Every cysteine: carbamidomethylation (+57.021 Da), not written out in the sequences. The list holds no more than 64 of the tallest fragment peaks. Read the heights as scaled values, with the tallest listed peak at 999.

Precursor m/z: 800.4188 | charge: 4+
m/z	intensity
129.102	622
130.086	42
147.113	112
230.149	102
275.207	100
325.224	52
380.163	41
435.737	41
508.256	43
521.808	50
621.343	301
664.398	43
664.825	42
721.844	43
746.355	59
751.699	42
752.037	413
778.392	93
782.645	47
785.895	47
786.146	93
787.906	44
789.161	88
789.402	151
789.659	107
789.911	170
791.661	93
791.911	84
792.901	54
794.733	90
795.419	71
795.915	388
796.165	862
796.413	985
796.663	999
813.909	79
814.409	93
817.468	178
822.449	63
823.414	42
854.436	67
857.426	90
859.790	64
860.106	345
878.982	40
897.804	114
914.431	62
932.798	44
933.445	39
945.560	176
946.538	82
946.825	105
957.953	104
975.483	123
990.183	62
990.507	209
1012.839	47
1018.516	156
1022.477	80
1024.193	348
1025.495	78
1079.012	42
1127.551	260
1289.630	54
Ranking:
#1 KTMFLPVKPLESNSALNSQNEHTEVQ[Deamidated]KK | moderate
#2 KTMFLPVKPLESNSALNSQN[Deamidated]EHTEVQKK | very weak
#3 KTMFLPVKPLESNSALNSQ[Deamidated]NEHTEVQKK | very weak
The fragments leave the site open.
From protein: Pre-mRNA-splicing factor cwf28 (cwf28, O43031)
Organism: Schizosaccharomyces pombe
Fragment matches for the leading candidate: y1 at 147.113 | y2 at 275.207 | y7²⁺ at 435.737 | y11²⁺ at 664.825 | y12²⁺ at 721.844 | y13²⁺ at 778.392 | y14²⁺ at 813.909 | y15²⁺ at 857.426 | y16²⁺ at 914.431 | y17²⁺ at 957.953 | y18²⁺ at 1022.477 | y19²⁺ at 1079.012 | y20²⁺ at 1127.551 | y20³⁺ at 752.037 | y21³⁺ at 794.733 | y23³⁺ at 860.106 | y24³⁺ at 897.804 | y25³⁺ at 946.825 | y26³⁺ at 990.507 | y27³⁺ at 1024.193 | b2 at 230.149 | b4 at 508.256 | b5 at 621.343 | b7 at 817.468 | b8 at 945.560 | b9²⁺ at 521.808 | b15²⁺ at 822.449 | b16²⁺ at 878.982 | b26³⁺ at 975.483 | y1-H2O at 129.102 | y1-NH3 at 130.086 | parent-H2O⁴⁺ at 795.915 | parent-NH3⁴⁺ at 796.165 | int(PVK) at 325.224 | int(TMF) at 380.163 | int(PVKPLE) at 664.398 | parent-NH3⁴⁺ M+1 at 796.413 | parent-NH3⁴⁺ M+2 at 796.663 | y14²⁺ M+1 at 814.409

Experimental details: Sample source (organism): Schizosaccharomyces pombe. Experimental condition: strain: h- cwf28-TAP::KanMX4; genotype: Cwf28 C-terminally TAP-tagged; material: tandem affinity purification eluate from cells; treatment: bait: Cwf28-TAP; medium: YE + 5S, 32 °C; extract: tandem affinity purification, tryptic digest. The peptides come from proteins digested with trypsin. Instrument used: LTQ Orbitrap Elite. Fragmentation used: HCD.